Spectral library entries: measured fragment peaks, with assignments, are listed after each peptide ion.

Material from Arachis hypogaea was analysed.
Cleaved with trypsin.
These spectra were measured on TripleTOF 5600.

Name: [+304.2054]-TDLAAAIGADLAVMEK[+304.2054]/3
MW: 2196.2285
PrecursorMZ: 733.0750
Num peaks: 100
136.077 21
138.039 8
141.098 10
145.100 8
147.106 8
159.094 29
160.093 9
175.120 10
201.123 9
201.184 24
203.186 9
205.191 10
213.091 8
215.136 7
219.191 17
223.201 8
243.139 8
244.100 8
253.078 19
255.089 27
257.096 8
259.097 35
259.179 8
305.208 16
305.225 7
316.114 15
316.137 9
353.207 13
357.187 15
388.725 17
399.164 7
404.282 15
418.290 8
419.257 17
424.241 19
428.214 8
451.314 72 y1
451.334 11
484.263 7
491.261 7
491.276 8
521.286 17 b2
532.329 14
562.332 7
564.383 22
564.404 28
576.355 9
580.356 28 y2
604.346 16
604.369 8
616.355 7 b3-H2O
633.351 8
634.369 18 b3
660.395 15
667.359 7 y10-NH3²⁺
695.335 7
705.385 20
705.414 20 b4
711.387 33
711.411 15 y3
717.442 17
736.354 7
736.378 9
767.439 7
775.441 7
776.424 45
776.455 18 b5
786.453 22
792.526 8
804.470 15
810.457 29 y4
810.492 8
846.474 10
847.476 100 b6
863.559 9
867.492 8
881.484 11
881.513 11 y5
899.529 16
899.559 17
917.516 8
917.553 24
920.553 7
960.552 16
960.557 15 b7
963.487 8
963.591 8
1017.578 18 b8
1076.593 7
1088.586 7
1093.617 8
1103.610 20
1136.588 8
1164.628 8
1203.595 8
1203.647 30 b10
1203.668 8
1203.695 10
1204.616 8
1316.728 9 b11
Match confidence: 99%

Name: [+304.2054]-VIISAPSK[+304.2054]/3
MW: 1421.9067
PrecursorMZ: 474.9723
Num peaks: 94
110.073 15
136.075 5
138.038 5
139.089 5
141.095 8
143.102 11
145.096 5
145.105 9
147.109 11
157.094 5
159.102 6
161.112 5
163.107 8
165.118 5
173.130 5
175.122 5
183.114 8
201.123 7
201.180 27
202.187 2
203.185 12
205.195 5
211.115 6
219.191 19
221.197 7
269.110 5
296.200 8
302.150 6
304.230 6
305.204 9
305.208 15
305.225 12
310.145 3
318.205 11 y3²⁺
320.167 4
344.171 3
346.172 3
362.230 3
376.273 8
376.293 10 a1
403.266 3
403.297 8
404.237 3
404.279 100 b1
405.263 3
420.235 4
434.249 6
442.245 3
450.250 3
451.310 25 y1
451.327 8
473.285 3
489.261 4
489.362 9 a2
516.365 4
517.348 47
517.367 35 b2
517.379 18
537.352 3
538.333 19
538.352 23 y2
546.284 3
550.384 6
552.281 3
562.325 8
563.314 2
602.464 3 a3
614.308 4
617.380 6
619.398 3
630.451 12 b3
630.471 3
634.406 3
635.380 18
635.401 26 y3
687.450 3
699.441 3
699.459 3 b4-H2O
699.484 16
700.464 6
706.427 5 y4
717.460 4
717.496 5
744.414 2
762.416 3
767.519 2
770.492 7
788.512 2 b5
793.452 2
800.439 2
843.490 2
907.539 1
959.468 1
984.436 1
Match confidence: 99%

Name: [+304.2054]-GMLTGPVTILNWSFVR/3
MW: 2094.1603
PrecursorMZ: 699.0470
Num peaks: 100
127.086 4
130.067 6
136.076 8
143.102 6
145.104 6
147.109 7
155.081 8
158.094 7 y1-NH3
159.094 13 imm W
169.134 23
175.119 26 y1
187.144 13
197.130 10
201.121 4
201.182 12
203.188 4
207.112 8
215.141 6
219.151 4
219.193 7
221.194 4
226.156 4
229.117 5
235.110 7
247.143 4
254.153 5
256.104 5
257.166 7 y2-NH3
259.096 8
274.119 12
274.185 4 y2
280.167 18
298.180 5
302.122 4
305.216 5
337.190 8
345.199 11
355.203 4
362.232 44 b1
371.130 6
373.709 6
376.245 15
389.143 4
403.176 6
404.224 4 y3-NH3
421.253 5 y3
451.315 8
465.269 14 a2
465.290 7
493.272 55 b2
494.263 7
508.279 10 y4
508.301 6
539.308 11
540.320 9
578.354 9 a3
606.350 28 b3
606.380 9
652.366 7
652.396 19
653.388 5
653.415 5
654.399 10
663.396 4
677.340 5 y5-NH3
679.408 5 a4
689.407 7 b4-H2O
694.363 100 y5
707.366 4
707.391 23
707.420 5 b4
710.384 5
720.386 5
746.409 14 b5-H2O
764.425 67 b5
765.447 8
767.414 4
768.381 5
768.403 6
792.379 6
809.384 56
809.427 7
810.370 8
849.514 7
850.541 4
861.482 4 b6
916.469 5
922.422 5
922.458 35
922.490 24
932.561 8
960.534 9 b7
960.572 5
1003.505 7
1035.519 4
1043.544 17
1043.597 15 b8-H2O
1061.600 4 b8
1136.595 9
1136.639 5
Match confidence: 99%

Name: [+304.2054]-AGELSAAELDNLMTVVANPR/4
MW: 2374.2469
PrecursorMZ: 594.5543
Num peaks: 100
104.054 9 imm M
131.082 7 internal SA-CO
136.078 7
141.097 11
143.105 7
145.102 10
145.113 6
147.109 11
153.109 9
158.095 9 y1-NH3
159.076 10 internal SA
159.093 8
171.113 7 internal VA
173.128 22 internal LS-CO
175.119 18 y1
183.111 16 internal LS-H2O
187.073 8
197.133 8
199.145 7
200.142 8
201.088 23 internal AE
201.124 12 internal LS
201.175 8
201.186 13
215.087 11
215.141 8
219.192 15
225.123 12
227.106 6
228.139 7
229.119 8 internal LD
230.079 18
230.120 11
233.094 6 internal MT
246.156 15
254.162 6 y2-H2O
255.145 49 y2-NH3
272.124 10 internal AAE
272.169 22 y2
272.185 7
298.139 10
300.194 6
305.204 7
305.216 14
315.166 6
340.153 9
343.161 18 internal LDN
348.253 6 a1
359.155 8 internal SAAE
369.178 6
369.192 15 y3-NH3
376.251 59 b1
386.213 11 y3
386.228 10
408.227 8
411.186 6
418.297 11
419.245 9
419.260 8
429.195 6 internal AELD
433.267 41 b2
433.285 12
457.251 43 y4
458.263 9
532.334 7
533.318 7
534.319 29 a3
538.346 10
556.316 88 y5
562.295 29
562.311 100 b3
562.335 18
655.383 28 y6
655.401 17
656.307 6
675.384 27 b4
675.414 21
712.422 6
744.409 13
744.415 50 b5-H2O
756.407 26
756.438 85 y7
756.485 6
762.405 12
762.429 19 b5
762.436 8
805.480 6
815.452 10 b6-H2O
815.474 6
833.446 7
833.469 18 b6
870.471 6
887.446 11
887.470 11 y8
887.492 19
904.520 12 b7
1033.516 7
1033.557 24 b8
1114.594 8 y10
1488.826 8
Match confidence: 99%

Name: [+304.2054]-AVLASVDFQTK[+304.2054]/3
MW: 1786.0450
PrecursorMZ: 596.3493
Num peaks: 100
103.056 4
110.073 4
129.104 4
130.089 3
136.075 4
138.040 3
139.089 3
141.067 3
141.094 7
141.104 4
143.103 11
145.101 6
145.111 6
147.110 7
159.113 12
161.114 3
165.105 5
175.119 4
183.151 3
184.109 3
185.091 3
187.109 7
201.184 31
203.187 11
205.191 4
212.142 3
215.122 4
217.135 3
219.194 23
221.193 8
223.205 4
231.125 3
233.132 7
235.109 15
245.131 3
254.151 5
255.149 9
263.105 4
272.172 6
302.136 7
304.228 6
305.203 6
305.215 10
316.172 4
334.180 3
348.251 7 a1
350.218 3
359.191 3
367.246 4
373.174 3
375.254 4
376.249 83 b1
377.262 2
434.256 3
436.244 3
447.322 16 a2
451.316 38 y1
474.317 4
475.315 100 b2
476.337 5
532.279 17
532.298 16
535.364 3
537.331 3
537.348 4
552.361 41 y2
553.381 3
560.399 4 a3
563.372 4
588.399 67 b3
648.460 3
652.391 3
659.428 20 b4
659.453 13
662.406 3
662.414 4 y3-H2O
663.379 7
663.399 7 y3-NH3
663.416 4
676.447 3
679.343 3
679.370 4
680.404 4
680.424 6 y3
718.460 3
728.413 3
728.458 33 b5-H2O
746.434 2
746.467 14 b5
746.492 7
780.405 2
827.482 4
827.499 5 y4
827.544 4
904.515 3
905.536 3
923.510 3
960.564 27 b7
961.596 3
1079.640 2
Match confidence: 99%